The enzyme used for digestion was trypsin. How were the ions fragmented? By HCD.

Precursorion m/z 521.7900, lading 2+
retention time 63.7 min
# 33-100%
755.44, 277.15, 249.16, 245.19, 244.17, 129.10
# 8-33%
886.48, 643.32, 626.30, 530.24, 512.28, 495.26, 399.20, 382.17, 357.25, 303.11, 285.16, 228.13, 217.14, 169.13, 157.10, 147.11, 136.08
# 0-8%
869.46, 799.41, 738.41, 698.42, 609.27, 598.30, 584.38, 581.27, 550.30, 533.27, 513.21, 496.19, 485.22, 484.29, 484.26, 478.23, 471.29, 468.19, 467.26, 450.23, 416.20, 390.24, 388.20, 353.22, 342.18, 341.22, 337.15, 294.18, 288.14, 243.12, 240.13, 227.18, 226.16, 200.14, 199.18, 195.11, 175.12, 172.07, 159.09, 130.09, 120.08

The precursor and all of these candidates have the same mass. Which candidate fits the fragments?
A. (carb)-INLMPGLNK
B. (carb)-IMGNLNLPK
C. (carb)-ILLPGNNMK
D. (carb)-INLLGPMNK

B fits best. b and y ion matches: 3 for A, 11 for B, 3 for C and 3 for D.

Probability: 0.99
Peaks accounted for: 129.10: a1; 130.09: y1-NH3; 147.11: y1; 157.10: b1; 226.16: y2-H2O; 244.17: y2; 285.16: internal GNL; 288.14: b2; 303.11: internal MGN; 341.22: internal LNL; 342.18: internal NLN; 357.25: y3; 399.20: internal GNLN; 416.20: internal MGNL; 471.29: y4; 584.38: y5; 698.42: y6; 738.41: y7-NH3; 755.44: y7; 799.41: b7; 869.46: y8-NH3; 886.48: y8